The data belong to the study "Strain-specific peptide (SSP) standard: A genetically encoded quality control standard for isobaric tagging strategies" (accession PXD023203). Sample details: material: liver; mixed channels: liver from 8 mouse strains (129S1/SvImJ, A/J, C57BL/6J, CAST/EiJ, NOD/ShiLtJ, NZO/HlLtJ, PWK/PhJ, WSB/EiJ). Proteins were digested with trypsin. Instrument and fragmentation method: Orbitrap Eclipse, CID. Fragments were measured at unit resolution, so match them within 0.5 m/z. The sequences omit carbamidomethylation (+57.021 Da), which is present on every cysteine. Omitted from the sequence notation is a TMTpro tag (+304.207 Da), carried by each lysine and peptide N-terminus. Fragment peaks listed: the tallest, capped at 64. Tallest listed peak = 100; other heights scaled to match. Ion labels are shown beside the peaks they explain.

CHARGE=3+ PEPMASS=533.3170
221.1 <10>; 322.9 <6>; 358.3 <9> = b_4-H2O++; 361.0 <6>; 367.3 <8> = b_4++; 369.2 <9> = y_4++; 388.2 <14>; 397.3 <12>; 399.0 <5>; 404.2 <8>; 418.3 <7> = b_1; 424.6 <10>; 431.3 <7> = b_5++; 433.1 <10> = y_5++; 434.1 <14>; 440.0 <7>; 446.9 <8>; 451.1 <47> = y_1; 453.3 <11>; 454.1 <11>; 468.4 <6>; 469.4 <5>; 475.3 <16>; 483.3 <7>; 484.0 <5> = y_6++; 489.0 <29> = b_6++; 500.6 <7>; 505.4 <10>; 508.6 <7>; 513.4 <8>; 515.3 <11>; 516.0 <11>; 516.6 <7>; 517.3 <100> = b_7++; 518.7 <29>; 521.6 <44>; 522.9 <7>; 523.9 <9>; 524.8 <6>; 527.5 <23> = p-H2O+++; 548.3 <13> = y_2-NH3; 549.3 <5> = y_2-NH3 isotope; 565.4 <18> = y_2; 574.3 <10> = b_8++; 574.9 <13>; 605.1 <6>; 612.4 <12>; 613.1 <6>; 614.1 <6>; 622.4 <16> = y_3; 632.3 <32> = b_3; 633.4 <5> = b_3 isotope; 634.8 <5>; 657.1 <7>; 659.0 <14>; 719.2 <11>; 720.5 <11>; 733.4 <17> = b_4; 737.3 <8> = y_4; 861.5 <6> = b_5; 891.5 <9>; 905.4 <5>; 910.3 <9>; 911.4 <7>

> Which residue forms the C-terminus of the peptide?
Lysine, i.e. K.

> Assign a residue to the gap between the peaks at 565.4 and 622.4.
Peak-to-peak difference 57.0; matches glycine (G), residue mass 57.0.

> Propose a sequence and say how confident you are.
LTITQDGNK
Match confidence: very strong
Alternatives: none